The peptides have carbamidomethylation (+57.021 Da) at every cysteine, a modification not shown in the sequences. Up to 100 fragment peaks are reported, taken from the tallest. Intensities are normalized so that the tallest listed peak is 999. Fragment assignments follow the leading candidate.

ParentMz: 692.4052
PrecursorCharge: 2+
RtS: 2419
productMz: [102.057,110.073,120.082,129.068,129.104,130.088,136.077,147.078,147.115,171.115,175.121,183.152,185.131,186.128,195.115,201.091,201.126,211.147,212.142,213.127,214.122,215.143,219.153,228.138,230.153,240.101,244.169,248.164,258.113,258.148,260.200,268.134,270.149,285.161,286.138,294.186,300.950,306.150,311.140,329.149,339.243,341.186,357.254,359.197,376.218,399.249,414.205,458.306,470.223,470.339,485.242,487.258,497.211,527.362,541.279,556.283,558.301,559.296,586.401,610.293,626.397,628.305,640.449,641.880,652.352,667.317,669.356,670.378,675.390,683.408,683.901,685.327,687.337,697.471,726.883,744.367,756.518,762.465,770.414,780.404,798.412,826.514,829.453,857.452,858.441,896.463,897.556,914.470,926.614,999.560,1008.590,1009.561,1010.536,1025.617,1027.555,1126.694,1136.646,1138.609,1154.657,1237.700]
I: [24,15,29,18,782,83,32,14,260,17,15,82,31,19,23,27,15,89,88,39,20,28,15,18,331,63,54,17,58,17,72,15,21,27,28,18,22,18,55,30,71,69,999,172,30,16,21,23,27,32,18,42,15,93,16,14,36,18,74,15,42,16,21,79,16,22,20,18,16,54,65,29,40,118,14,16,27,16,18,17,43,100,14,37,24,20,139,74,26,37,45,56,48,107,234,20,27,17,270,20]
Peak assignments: imm. E at 102.057; y1-H2O at 129.104; y1-NH3 at 130.088; y1 at 147.115; int(GL) at 171.115; int(IP-CO) at 183.152; int(AE) at 201.091; int(IP) at 211.147; b2-H2O at 212.142; b2-NH3 at 213.127; int(GLG) at 228.138; b2 at 230.153; int(EQ-H2O) at 240.101; int(EQ) at 258.113; int(KE) at 258.148; y2 at 260.200; int(EQA-H2O) at 311.140; int(EQA) at 329.149; y3-H2O at 339.243; b3-H2O at 341.186; y3 at 357.254; b3 at 359.197; y4 at 470.339; b4 at 487.258; y5 at 527.362; b5 at 558.301; y6 at 640.449; y12^2 at 641.880; b6 at 687.337; y7 at 697.471; b7 at 744.367; y8 at 826.514; a8 at 829.453; b8 at 857.452; b9-H2O at 896.463; y9 at 897.556; b9 at 914.470; a10 at 999.560; y10-NH3 at 1008.590; b10-NH3 at 1010.536; y10 at 1025.617; b10 at 1027.555; y11-H2O at 1136.646; y11 at 1154.657; b12 at 1237.700
Peptide: TKEQAEGLGIPLK
Estimated confidence: 99%
Chemical formula: C61H106N16O20; Protein: Ribose-5-phosphate isomerase A (rpiA, A0A5E9H5K3); Residues: 55-67; Organism: Carnobacterium divergens; Precursor neutral mass: 1382.796 Da; Residues whose order the peaks leave open: none

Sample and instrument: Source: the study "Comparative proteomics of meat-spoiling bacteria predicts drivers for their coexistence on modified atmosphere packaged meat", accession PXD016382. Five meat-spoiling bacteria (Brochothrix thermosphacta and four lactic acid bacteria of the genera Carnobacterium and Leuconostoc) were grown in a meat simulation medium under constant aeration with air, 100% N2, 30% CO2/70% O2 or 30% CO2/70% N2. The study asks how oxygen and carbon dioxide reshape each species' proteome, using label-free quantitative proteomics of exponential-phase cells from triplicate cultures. Sample conditions: material: bacterial cells; medium: meat simulation medium; time: exponential growth phase. The sample was digested using trypsin. Recorded with HCD fragmentation (instrument: Q Exactive HF-X).